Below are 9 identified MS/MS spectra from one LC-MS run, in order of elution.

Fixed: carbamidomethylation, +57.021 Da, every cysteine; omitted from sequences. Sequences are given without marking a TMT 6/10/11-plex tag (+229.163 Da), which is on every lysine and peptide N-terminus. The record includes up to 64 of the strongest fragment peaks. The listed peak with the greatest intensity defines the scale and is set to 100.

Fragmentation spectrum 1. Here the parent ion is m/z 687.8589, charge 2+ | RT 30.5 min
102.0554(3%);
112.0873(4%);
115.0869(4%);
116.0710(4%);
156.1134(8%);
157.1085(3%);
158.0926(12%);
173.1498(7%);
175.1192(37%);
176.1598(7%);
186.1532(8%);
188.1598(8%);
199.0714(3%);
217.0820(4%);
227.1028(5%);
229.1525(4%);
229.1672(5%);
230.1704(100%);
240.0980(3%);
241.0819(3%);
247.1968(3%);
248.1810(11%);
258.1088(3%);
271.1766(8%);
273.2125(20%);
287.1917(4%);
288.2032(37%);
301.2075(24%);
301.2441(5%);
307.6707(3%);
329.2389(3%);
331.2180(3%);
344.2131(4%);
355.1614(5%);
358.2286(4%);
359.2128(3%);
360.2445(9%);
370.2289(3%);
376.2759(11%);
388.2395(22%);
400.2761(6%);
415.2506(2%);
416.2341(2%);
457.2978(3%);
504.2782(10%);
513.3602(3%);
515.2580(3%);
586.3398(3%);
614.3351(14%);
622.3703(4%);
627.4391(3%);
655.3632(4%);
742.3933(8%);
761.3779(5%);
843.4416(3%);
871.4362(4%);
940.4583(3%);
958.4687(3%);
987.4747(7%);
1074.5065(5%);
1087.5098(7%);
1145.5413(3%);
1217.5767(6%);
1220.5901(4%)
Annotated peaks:
ion	m/z
Imm-E	102.0554
Imm-R-17	112.0873
y1-18	157.1085
y1-17	158.0926
y1	175.1192
int ES-18	199.0714
int ES	217.0820
int PE	227.1028
tag ion	230.1704
int EQ-18	240.0980
int EQ	258.1088
y2-17	271.1766
a1	273.2125
y2	288.2032
b1	301.2075
int PEQ	355.1614
a2	360.2445
b2-18	370.2289
b2	388.2395
a3	457.2978
y4	504.2782
a4	586.3398
b4	614.3351
b5	742.3933
y6	761.3779
a6	843.4416
b6	871.4362
b7-18	940.4583
b7	958.4687
y8	987.4747
y9	1074.5065
b8	1087.5098
Putative peptide: ASPEQESELR
Probability: 99%
Modifications: only the fixed ones; Calculated mass: 1373.6990 Da; Share of listed intensity explained: 71%

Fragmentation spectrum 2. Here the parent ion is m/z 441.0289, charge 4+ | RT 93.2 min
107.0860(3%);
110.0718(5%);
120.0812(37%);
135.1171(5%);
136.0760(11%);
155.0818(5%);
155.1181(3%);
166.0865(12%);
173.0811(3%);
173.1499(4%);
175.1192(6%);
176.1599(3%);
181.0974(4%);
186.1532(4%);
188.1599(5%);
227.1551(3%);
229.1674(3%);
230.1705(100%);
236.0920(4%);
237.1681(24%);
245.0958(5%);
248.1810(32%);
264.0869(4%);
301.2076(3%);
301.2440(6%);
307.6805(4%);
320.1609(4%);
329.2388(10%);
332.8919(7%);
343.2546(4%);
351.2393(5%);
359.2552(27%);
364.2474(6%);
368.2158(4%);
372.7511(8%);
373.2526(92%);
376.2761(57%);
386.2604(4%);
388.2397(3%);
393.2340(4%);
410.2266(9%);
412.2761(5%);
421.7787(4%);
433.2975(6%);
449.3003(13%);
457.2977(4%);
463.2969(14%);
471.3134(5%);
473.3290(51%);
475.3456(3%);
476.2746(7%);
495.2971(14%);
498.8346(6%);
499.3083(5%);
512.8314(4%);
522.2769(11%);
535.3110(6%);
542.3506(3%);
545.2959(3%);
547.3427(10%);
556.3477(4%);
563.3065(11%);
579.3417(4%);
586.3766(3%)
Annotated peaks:
ion	m/z
tag ion	230.1705
y2^2	237.1681
b3-18^2	364.2474
b3^2	373.2526
y1	376.2761
b2	388.2397
b4^2	421.7787
y2	473.3290
b5^2	495.2971
b7-18^2	579.3417
Putative peptide: GTKPM(ox)VSLPK
Probability: 99%
Modifications: oxidation on M5; Calculated mass: 1760.0839 Da; Share of listed intensity explained: 48%

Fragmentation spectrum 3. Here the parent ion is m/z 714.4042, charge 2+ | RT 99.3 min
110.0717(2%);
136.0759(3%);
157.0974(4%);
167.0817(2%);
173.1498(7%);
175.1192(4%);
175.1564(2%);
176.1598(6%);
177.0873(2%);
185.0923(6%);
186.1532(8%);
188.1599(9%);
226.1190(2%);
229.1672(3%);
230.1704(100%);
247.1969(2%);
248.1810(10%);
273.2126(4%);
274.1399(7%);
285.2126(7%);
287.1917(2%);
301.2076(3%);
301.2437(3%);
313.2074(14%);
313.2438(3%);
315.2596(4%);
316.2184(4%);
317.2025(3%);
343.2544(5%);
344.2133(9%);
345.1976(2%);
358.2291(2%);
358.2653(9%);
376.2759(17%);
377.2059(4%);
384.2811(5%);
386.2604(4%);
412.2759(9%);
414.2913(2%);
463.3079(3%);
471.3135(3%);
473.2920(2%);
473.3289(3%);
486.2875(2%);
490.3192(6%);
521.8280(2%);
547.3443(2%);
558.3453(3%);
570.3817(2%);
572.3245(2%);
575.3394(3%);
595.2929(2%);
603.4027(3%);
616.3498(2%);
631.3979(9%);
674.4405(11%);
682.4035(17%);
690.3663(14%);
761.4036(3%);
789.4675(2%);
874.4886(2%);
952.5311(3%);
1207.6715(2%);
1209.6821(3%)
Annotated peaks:
ion	m/z
Imm-Y	136.0759
tag ion	230.1704
y1-18	358.2653
y1	376.2759
b1	377.2059
b2-64	412.2759
y2-17	473.2920
y2	490.3192
b3-64	575.3394
y3	603.4027
y4	674.4405
precursor-64^2	682.4035
b4-64	690.3663
b5-64	761.4036
y5	789.4675
b6-64	874.4886
y6	952.5311
Putative peptide: M(ox)VYDALNK
Probability: 90%
Modifications: oxidation on M1; Calculated mass: 1426.7896 Da; Share of listed intensity explained: 53%

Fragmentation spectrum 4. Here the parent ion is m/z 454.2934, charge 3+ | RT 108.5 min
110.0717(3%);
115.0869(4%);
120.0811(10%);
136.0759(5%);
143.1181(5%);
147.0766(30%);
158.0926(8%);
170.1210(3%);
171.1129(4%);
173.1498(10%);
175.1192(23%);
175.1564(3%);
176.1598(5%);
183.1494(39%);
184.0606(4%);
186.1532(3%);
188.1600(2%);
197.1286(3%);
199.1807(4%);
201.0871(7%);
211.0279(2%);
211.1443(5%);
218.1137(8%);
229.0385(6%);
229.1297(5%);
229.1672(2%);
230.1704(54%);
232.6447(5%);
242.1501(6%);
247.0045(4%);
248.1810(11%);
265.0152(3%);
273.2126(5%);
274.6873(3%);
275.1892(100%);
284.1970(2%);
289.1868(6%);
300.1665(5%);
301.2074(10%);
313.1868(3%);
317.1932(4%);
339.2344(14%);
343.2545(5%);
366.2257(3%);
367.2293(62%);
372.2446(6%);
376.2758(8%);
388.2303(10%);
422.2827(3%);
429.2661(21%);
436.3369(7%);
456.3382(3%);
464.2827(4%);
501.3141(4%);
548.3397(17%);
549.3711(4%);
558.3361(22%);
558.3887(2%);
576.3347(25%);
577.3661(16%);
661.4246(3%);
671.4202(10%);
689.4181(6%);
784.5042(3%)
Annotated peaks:
ion	m/z
Imm-H	110.0717
y1-17	158.0926
y1	175.1192
y2-17	229.1297
tag ion	230.1704
b2^2	232.6447
int GLA	242.1501
int ILG	284.1970
b3^2	289.1868
y3-17	300.1665
int GLAA	313.1868
y3	317.1932
a1	339.2344
b1	367.2293
y4	388.2303
b2	464.2827
y5	501.3141
a3	549.3711
y6	558.3361
b3	577.3661
y7	671.4202
y8	784.5042
Putative peptide: HPIILGLAAAR
Probability: 99%
Modifications: only the fixed ones; Calculated mass: 1359.8553 Da; Share of listed intensity explained: 40%

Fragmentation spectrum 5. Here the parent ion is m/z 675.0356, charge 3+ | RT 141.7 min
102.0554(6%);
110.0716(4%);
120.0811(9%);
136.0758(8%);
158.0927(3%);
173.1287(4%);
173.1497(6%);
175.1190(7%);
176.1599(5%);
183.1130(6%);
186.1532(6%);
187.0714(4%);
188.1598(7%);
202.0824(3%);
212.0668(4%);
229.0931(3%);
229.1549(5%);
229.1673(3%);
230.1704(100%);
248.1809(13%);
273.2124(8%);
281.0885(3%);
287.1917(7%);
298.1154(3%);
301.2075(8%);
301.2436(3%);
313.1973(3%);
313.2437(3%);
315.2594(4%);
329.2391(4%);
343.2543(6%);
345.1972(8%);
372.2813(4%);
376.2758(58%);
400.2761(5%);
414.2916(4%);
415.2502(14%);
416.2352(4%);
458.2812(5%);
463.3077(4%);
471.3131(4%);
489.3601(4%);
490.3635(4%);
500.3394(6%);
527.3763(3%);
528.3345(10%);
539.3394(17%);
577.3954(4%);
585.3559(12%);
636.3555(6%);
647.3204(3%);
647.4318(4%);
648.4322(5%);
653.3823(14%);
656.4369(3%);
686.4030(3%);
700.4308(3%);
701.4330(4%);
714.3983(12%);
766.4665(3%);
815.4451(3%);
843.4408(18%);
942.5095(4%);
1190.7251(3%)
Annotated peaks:
ion	m/z
Imm-E	102.0554
Imm-Y	136.0758
tag ion	230.1704
a1	273.2124
b1	301.2075
y1	376.2758
b2	415.2502
a3	500.3394
b3	528.3345
y2	539.3394
b4	585.3559
y3-17	636.3555
y3	653.3823
a5	686.4030
b5	714.3983
y4	766.4665
a6	815.4451
b6	843.4408
b7	942.5095
Putative peptide: ANLGEEVNNSLNYK
Probability: 99%
Modifications: only the fixed ones; Calculated mass: 2022.0788 Da; Share of listed intensity explained: 60%

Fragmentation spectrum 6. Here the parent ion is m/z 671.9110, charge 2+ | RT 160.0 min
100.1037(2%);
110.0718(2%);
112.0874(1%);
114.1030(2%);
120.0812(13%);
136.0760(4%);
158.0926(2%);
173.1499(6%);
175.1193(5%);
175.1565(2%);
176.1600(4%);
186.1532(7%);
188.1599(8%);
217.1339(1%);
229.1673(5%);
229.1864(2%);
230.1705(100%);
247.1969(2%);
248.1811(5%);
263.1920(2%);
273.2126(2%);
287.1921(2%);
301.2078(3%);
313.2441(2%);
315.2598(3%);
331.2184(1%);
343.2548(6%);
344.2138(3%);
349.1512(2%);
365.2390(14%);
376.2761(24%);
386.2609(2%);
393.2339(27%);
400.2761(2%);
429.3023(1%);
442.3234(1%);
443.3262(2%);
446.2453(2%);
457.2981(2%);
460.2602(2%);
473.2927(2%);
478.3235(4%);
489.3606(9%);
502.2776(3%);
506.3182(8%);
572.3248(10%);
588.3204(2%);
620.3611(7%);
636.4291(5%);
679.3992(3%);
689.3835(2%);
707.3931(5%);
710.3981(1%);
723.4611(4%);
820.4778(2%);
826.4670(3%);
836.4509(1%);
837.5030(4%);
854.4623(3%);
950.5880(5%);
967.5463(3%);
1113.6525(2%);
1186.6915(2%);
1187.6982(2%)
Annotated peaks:
ion	m/z
Imm-F	120.0812
Imm-Y	136.0760
tag ion	230.1705
int NSF	349.1512
a1	365.2390
y1	376.2761
b1	393.2339
a2	478.3235
y2	489.3606
b2	506.3182
b3	620.3611
y3	636.4291
a4	679.3992
b4-18	689.3835
b4	707.3931
y4	723.4611
y5-17	820.4778
a5	826.4670
b5-18	836.4509
y5	837.5030
b5	854.4623
y6	950.5880
b6	967.5463
Putative peptide: YINSFLK
Probability: 99%
Modifications: only the fixed ones; Calculated mass: 1341.8062 Da; Share of listed intensity explained: 68%

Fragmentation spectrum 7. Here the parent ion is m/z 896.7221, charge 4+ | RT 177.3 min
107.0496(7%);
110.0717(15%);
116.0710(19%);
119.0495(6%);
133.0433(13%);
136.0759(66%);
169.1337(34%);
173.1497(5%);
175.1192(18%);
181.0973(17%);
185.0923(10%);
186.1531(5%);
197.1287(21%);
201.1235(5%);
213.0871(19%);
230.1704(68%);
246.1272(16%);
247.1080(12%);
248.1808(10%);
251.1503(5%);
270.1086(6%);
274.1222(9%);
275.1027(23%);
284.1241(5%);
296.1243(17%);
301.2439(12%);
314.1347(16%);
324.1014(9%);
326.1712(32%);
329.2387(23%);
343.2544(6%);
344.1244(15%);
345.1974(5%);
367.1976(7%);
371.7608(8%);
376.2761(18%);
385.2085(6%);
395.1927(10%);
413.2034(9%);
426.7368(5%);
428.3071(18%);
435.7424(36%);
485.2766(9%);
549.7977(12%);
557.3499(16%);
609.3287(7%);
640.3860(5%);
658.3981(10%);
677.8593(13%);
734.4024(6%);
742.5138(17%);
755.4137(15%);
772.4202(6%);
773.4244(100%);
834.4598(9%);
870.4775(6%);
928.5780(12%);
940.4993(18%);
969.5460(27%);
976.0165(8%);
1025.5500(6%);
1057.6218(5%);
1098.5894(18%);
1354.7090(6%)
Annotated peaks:
ion	m/z
Imm-H	110.0717
Imm-C(cam)	133.0433
Imm-Y	136.0759
int PV-28	169.1337
y1	175.1192
int DP-28	185.0923
int PV	197.1287
int TV	201.1235
int DP	213.0871
tag ion	230.1704
int CI-28	246.1272
int IH	251.1503
int CI	274.1222
int APD	284.1241
int TDP-18	296.1243
a1	301.2439
int TDP	314.1347
int YC	324.1014
int PVE	326.1712
b1	329.2387
y4^2	371.7608
int TDPV	413.2034
b2	428.3071
b3	557.3499
y8^2	609.3287
b4-18	640.3860
b4	658.3981
y9^2	677.8593
y10^2	734.4024
y4	742.5138
b5-18	755.4137
b5	773.4244
y12^2	834.4598
b6	870.4775
y6	928.5780
y14^2	940.4993
b7	969.5460
y15^2	976.0165
y16^2	1025.5500
y7	1057.6218
b8	1098.5894
y9	1354.7090
Putative peptide: VVETDPVEYCIVAPDTVIHCEGEPIKR
Probability: 99%
Modifications: only the fixed ones; Calculated mass: 3582.8468 Da; Share of listed intensity explained: 75%

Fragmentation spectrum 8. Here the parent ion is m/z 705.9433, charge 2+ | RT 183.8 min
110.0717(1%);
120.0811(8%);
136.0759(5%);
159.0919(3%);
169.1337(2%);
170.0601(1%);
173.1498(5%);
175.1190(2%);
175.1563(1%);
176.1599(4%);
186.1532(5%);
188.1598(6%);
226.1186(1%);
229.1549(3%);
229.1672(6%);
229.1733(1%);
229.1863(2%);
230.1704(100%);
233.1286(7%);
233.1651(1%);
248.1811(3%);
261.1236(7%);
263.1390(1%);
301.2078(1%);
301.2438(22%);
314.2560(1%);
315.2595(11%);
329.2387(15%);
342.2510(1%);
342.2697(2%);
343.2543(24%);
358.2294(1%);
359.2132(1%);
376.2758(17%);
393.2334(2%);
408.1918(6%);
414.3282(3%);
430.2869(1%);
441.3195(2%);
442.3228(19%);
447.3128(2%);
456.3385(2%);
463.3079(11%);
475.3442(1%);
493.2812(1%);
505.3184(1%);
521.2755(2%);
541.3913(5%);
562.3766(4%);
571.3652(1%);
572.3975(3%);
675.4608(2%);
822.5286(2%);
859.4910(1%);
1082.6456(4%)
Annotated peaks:
ion	m/z
Imm-F	120.0811
Imm-Y	136.0759
tag ion	230.1704
a1	301.2438
b1	329.2387
y1	376.2758
int PYF	408.1918
y2	463.3079
int PYFL	521.2755
y3	562.3766
y4	675.4608
y5	822.5286
y7	1082.6456
Putative peptide: VPYFLVSK
Probability: 99%
Modifications: only the fixed ones; Calculated mass: 1409.8688 Da; Share of listed intensity explained: 57%

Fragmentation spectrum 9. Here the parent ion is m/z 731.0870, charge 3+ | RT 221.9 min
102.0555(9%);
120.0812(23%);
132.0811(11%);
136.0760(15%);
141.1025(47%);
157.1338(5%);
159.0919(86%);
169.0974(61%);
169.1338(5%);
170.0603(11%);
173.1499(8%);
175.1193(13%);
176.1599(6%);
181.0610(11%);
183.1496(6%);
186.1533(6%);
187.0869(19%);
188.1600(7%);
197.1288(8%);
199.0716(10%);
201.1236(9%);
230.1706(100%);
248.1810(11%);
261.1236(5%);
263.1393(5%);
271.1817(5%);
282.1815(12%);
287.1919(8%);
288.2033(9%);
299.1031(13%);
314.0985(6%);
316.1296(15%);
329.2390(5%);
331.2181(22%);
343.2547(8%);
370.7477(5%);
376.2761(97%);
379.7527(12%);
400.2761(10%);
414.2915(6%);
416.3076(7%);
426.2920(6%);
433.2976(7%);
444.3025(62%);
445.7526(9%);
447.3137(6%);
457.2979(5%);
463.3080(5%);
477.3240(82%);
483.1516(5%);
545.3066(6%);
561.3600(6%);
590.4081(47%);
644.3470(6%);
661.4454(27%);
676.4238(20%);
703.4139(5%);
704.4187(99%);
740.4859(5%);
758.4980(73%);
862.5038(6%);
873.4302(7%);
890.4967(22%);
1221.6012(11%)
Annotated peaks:
ion	m/z
Imm-E	102.0555
Imm-Y	136.0760
int PA-28	141.1025
Imm-W	159.0919
int PA	169.0974
int VP-28	169.1338
int VP	197.1288
tag ion	230.1706
int PY	261.1236
int PAL	282.1815
y3-17^2	287.1919
int WE	316.1296
b1	331.2181
y5-18^2	370.7477
y1	376.2761
y5^2	379.7527
a2	416.3076
b2-18	426.2920
b2	444.3025
y2	477.3240
y3	590.4081
y4	661.4454
a4	676.4238
b4	704.4187
y5-18	740.4859
y5	758.4980
a5	862.5038
b5	890.4967
b8	1221.6012
Putative peptide: TLPYWESDIVPALTK
Probability: 99%
Modifications: only the fixed ones; Calculated mass: 2190.2342 Da; Share of listed intensity explained: 77%

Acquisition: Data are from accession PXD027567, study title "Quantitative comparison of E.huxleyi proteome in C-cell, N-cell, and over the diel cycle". organism=Emiliania huxleyi. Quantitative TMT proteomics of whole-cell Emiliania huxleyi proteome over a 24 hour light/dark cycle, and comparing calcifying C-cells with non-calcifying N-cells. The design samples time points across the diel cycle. Enzymatic digestion was performed using trypsin. Mass spectrometer: Q Exactive HF. Fragmentation method: HCD.